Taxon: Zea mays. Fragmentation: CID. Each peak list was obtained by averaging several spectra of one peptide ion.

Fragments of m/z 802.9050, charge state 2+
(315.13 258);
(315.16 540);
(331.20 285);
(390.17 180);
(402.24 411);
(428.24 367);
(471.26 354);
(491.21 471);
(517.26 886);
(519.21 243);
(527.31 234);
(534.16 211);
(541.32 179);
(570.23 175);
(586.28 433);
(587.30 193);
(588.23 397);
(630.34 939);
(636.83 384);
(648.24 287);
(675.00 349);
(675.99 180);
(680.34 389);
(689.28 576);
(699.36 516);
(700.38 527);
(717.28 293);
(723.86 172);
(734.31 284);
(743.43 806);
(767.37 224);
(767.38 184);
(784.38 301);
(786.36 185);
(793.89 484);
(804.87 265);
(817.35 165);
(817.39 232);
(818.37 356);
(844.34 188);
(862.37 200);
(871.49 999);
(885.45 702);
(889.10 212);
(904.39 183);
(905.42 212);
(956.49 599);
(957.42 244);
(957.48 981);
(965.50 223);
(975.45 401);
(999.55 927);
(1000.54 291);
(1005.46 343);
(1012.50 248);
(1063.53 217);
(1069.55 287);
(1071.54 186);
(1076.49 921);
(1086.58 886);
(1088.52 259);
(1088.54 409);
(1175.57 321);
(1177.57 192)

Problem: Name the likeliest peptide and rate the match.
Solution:
  ASSSWSQQLLDAGVR (secure, 99%)

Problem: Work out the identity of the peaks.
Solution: 331.20 is y3+, 402.24 is y4+, 517.26 is y5+, 630.34 is y6+, 743.43 is y7+, 871.49 is y8+, 999.55 is y9+, 1086.58 is y10+, 636.83 is y11++, 680.34 is y12++, 723.86 is y13++, 767.38 is y14++, 519.21 is b5+, 734.31 is b7+, 862.37 is b8+, 975.45 is b9+, 1088.54 is b10+, 1069.55 is y10-NH3+, 315.13 is b4-H2O+, 588.23 is b6-H2O+, 717.28 is b7-NH3+, 844.34 is b8-H2O+, 957.42 is b9-H2O+, 491.21 is a5+, 793.89 is precursor-H2O++, 1000.54 is y9+ 13C

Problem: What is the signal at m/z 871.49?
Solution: m/z 871.49 is assigned as y8+, that is, the last 8 residues (QLLDAGVR), charge 1+.

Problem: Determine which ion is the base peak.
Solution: The ion at m/z 871.49 is y8+, corresponding to the last 8 residues (QLLDAGVR), charge 1+.

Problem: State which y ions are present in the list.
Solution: y3, y4, y5, y6, y7, y8, y9, y10, y11, y12, y13 and y14.

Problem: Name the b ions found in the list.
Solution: b5, b7, b8, b9 and b10.